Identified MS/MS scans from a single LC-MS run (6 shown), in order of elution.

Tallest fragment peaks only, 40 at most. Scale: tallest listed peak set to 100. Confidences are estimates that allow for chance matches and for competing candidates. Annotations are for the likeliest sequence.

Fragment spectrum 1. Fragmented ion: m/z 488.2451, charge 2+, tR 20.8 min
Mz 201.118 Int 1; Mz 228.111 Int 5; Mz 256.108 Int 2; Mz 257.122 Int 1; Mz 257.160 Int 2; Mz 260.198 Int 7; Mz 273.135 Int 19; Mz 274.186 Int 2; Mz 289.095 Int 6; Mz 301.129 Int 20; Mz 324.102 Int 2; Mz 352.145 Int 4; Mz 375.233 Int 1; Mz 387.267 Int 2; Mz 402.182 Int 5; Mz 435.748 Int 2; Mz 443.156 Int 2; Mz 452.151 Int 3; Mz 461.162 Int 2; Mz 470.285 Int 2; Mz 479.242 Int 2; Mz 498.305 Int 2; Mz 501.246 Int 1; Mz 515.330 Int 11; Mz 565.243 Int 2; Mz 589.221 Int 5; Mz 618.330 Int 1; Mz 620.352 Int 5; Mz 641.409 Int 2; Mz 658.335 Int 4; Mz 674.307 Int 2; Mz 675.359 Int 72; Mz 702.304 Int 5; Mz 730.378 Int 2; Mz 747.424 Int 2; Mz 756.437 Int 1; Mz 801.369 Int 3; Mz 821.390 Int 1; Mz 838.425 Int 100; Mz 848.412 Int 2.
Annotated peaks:
274.186 → y2 +VR
387.267 → y3 +I
515.330 → y4 +Q
675.359 → y5 +C(+57.02)
838.425 → y6 +Y
301.129 → b2 +HY
461.162 → b3 +C(+57.02)
589.221 → b4 +Q
702.304 → b5 +I
801.369 → b6 +V
257.160 → y2-NH3
498.305 → y4-NH3
658.335 → y5-NH3
821.390 → y6-NH3
443.156 → b3-H2O
273.135 → a2
674.307 → a5
479.242 → precursor-H2O 2+
289.095 → internal-C(+57.02)Q
324.102 → internal-YC(+57.02)
402.182 → internal-C(+57.02)QI
501.246 → internal-C(+57.02)QIV
565.243 → internal-YC(+57.02)QI
Ranking:
1. HYC(+57.02)QIVR (0.99)
Modified residues: carbamidomethylation on C3
Chemical formula: C42H66N14O11S
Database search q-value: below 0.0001
Order not fixed by the main ion series: none

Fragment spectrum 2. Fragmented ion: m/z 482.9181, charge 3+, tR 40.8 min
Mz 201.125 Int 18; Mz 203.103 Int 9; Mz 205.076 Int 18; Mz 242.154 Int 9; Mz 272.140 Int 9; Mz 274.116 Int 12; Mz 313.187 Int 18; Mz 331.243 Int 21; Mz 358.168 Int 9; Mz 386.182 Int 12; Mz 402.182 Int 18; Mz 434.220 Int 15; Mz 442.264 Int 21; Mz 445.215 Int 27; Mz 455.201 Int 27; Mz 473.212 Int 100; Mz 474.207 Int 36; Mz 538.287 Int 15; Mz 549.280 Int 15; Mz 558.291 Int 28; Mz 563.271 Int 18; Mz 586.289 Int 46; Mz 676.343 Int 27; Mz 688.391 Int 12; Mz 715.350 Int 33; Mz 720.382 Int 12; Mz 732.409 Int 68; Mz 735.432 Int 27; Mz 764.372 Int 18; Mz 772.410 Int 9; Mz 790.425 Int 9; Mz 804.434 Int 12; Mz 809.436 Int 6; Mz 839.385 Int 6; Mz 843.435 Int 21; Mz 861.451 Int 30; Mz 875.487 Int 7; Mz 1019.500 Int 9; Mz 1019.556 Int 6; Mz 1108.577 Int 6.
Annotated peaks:
732.409 → y6
861.451 → y7 +E
272.140 → b2 +RD
386.182 → b3 +N
473.212 → b4 +S
586.289 → b5 +L
715.350 → b6 +E
358.168 → b6 2+
442.264 → y4-NH3
843.435 → y7-H2O
455.201 → b4-H2O
445.215 → a4
201.125 → internal-SL
313.187 → internal-IQA
402.182 → internal-C(+57.02)IQ
Ranking:
1. RDNSLEC(+57.02)IQAIK (0.90)
Modified residues: carbamidomethylation on C7
Chemical formula: C59H103N19O21S
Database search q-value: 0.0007
Order not fixed by the main ion series: R1-D2, C7-K12

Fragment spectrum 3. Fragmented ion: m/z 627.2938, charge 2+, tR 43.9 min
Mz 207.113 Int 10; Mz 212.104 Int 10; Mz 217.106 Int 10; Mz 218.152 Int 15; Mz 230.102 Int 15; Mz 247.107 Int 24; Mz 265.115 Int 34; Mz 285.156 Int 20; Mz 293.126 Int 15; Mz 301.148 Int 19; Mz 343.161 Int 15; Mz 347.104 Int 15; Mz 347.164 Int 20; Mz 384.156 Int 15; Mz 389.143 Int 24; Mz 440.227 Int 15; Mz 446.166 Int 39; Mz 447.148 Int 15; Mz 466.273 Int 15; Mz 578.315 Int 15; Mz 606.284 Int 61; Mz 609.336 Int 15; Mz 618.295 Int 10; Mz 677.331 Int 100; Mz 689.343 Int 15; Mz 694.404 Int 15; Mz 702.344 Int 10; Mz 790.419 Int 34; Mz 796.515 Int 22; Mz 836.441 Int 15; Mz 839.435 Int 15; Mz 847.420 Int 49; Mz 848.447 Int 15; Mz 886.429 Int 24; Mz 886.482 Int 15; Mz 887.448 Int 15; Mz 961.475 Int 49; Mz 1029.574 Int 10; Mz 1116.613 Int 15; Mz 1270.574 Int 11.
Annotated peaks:
218.152 → y2 +AK
606.284 → y5 +DC(+57.02)L
677.331 → y6 +A
790.419 → y7 +L
847.420 → y8 +G
961.475 → y9 +N
389.143 → b3-H2O
446.166 → b4-H2O
447.148 → b4-NH3
265.115 → a2
618.295 → precursor-H2O 2+
285.156 → internal-NGL
347.104 → internal-ADC(+57.02)
Ranking:
1. EYNGLADC(+57.02)LAK (0.99)
Modified residues: carbamidomethylation on C8
Chemical formula: C53H84N14O19S
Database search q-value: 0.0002
Order not fixed by the main ion series: E1-Y2, D7-L9, A10-K11

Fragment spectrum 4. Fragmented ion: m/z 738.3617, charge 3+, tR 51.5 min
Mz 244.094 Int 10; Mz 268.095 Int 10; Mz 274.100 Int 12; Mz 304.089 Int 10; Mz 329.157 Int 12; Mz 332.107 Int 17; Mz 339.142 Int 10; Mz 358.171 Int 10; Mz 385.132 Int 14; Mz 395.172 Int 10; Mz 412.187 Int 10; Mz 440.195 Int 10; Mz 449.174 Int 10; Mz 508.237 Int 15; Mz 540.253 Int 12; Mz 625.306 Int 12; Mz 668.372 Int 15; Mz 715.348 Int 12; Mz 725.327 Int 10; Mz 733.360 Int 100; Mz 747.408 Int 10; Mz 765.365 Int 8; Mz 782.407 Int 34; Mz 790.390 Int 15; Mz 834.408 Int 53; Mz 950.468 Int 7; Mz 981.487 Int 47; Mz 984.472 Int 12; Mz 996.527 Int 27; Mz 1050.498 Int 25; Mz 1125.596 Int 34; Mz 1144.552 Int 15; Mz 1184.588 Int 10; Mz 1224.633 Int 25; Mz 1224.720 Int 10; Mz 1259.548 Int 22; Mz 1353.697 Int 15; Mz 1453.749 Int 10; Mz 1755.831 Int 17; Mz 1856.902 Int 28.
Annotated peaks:
668.372 → y5
782.407 → y6 +N
996.527 → y8 +TL
1125.596 → y9 +E
1224.633 → y10 +V
1353.697 → y11 +E
1755.831 → y15
1856.902 → y16 +T
1050.498 → y18 2+ +DQ
765.365 → y6-NH3
984.472 → y17-NH3 2+
Ranking:
1. IDQTGDMVEVETLNKETYK (0.99)
Modified residues: none
Chemical formula: C94H153N23O36S
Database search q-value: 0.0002
Order not fixed by the main ion series: D2-Q3, G5-V8, T12-L13, K15-K19

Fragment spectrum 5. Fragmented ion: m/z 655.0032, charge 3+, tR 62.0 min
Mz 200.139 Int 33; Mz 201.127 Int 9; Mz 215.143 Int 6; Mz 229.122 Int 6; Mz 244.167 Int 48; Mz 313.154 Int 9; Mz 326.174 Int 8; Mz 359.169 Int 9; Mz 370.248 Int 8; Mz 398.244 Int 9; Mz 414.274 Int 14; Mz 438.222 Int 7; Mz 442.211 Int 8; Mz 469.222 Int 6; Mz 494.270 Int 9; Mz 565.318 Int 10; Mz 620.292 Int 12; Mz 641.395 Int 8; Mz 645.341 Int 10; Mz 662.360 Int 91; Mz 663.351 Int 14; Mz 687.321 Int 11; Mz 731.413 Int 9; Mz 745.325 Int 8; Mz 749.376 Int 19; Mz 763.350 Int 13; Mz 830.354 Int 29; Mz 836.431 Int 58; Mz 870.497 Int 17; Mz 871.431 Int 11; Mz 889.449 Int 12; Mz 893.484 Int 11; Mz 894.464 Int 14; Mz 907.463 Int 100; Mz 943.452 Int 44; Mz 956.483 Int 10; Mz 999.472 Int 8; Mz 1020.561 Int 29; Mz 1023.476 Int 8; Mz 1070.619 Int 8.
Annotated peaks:
494.270 → y4
565.318 → y5 +A
662.360 → y6 +P
836.431 → y8 +SS
907.463 → y9 +A
1020.561 → y10 +I
943.452 → b9
645.341 → y6-NH3
889.449 → y9-H2O
313.154 → internal-SPAG
Ranking:
1. VVEEAGMNLIASSPAGVYR (0.90)
Modified residues: none
Chemical formula: C85H139N23O28S
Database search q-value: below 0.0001
Order not fixed by the main ion series: V1-L9, G16-R19

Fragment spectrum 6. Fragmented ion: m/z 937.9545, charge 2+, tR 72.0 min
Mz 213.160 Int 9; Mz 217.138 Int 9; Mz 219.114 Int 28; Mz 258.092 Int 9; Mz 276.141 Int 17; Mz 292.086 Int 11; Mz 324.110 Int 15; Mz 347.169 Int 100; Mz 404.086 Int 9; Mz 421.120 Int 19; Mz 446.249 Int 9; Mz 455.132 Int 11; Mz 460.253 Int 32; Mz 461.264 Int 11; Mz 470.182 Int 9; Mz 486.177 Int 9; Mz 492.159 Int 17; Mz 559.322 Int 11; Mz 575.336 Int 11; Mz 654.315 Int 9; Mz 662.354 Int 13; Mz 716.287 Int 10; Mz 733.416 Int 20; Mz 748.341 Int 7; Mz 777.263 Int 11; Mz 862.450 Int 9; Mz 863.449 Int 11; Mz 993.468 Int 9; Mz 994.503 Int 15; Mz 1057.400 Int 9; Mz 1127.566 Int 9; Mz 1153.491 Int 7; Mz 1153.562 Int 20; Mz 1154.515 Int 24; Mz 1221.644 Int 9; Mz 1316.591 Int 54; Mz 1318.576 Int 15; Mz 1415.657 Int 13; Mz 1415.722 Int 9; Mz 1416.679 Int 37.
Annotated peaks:
575.336 → y5
733.416 → y7 +AS
862.450 → y8 +E
1316.591 → y11 +YC(+57.02)M
1415.657 → y12 +V
219.114 → b2 +AF
347.169 → b3 +Q
460.253 → b4 +I
559.322 → b5 +V
213.160 → internal-IV
421.120 → internal-C(+57.02)ME
492.159 → internal-C(+57.02)MEA
Ranking:
1. AFQIVYC(+57.02)MEASTDVIK (0.90)
Modified residues: carbamidomethylation on C7
Chemical formula: C83H131N19O26S2
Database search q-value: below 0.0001
Order not fixed by the main ion series: A1-F2, Y6-M8, A10-S11, T12-K16

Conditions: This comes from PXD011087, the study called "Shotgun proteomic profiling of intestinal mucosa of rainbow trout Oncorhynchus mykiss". The sample originates from Oncorhynchus mykiss. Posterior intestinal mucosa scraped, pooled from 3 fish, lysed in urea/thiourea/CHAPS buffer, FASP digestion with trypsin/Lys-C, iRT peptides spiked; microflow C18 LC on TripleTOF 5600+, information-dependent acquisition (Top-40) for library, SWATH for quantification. Recorded for this sample: material: posterior intestinal mucosa; treatment: Yersinia ruckeri biotype 1 (CSF007-82) bath exposure; time: 3 days post exposure; extract: FASP tryptic digest. Proteins were proteolysed with trypsin. Recorded on TripleTOF 5600.